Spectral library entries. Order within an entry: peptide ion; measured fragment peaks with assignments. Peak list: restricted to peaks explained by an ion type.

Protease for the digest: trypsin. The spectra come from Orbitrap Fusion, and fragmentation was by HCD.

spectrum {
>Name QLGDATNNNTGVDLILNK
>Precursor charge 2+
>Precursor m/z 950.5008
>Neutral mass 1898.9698
129.103|56 y1-H2O; 147.114|42 y1; 214.157|60 a2; 225.125|25 b2-NH3; 242.154|23 b2;
261.159|93 y2; 374.245|100 y3; 396.191|18 b4-H2O; 397.178|69 b4-NH3; 468.216|21 b5-NH3;
487.325|35 y4; 600.413|20 y5; 715.438|36 y6; 871.546|19 y8; 941.487|24 precursor-H2O^2;
941.993|78 precursor-NH3^2; 972.591|25 y9; 1200.669|20 y11; 1314.713|18 y12
}
Confidence in the match: confident, 99%

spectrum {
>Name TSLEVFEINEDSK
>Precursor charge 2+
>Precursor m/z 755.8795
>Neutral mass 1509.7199
120.082|54 immonium F; 129.103|53 y1-H2O; 147.114|52 y1; 189.089|28 b2; 284.163|49 b3-H2O;
342.206|25 internal LEV; 431.218|34 b4; 592.267|41 y5; 705.351|36 y6; 834.402|31 y7;
981.466|100 y8; 1080.533|38 y9; 1209.574|34 y10
}
Confidence in the match: confident, 99%

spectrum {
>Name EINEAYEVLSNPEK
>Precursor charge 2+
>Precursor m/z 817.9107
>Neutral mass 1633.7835
129.104|60 y1-H2O; 136.077|100 immonium Y; 147.115|54 y1; 215.141|78 a2; 315.133|43 internal NEA;
373.212|63 y3; 687.373|59 y6; 786.443|37 y7; 915.487|75 y8; 1078.561|87 y9;
1149.596|73 y10; 1262.594|41 b11
}
Confidence in the match: confident, 99%

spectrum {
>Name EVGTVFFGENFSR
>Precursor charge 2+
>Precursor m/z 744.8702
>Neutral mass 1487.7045
120.082|18 immonium F; 175.120|14 y1; 201.126|37 a2; 229.121|14 b2; 369.182|33 b4-H2O;
468.253|13 b5-H2O; 523.271|10 y4; 709.337|47 y6; 856.406|52 y7; 1003.476|100 y8;
1102.555|31 y9; 1260.618|22 y11
}
Confidence in the match: confident, 99%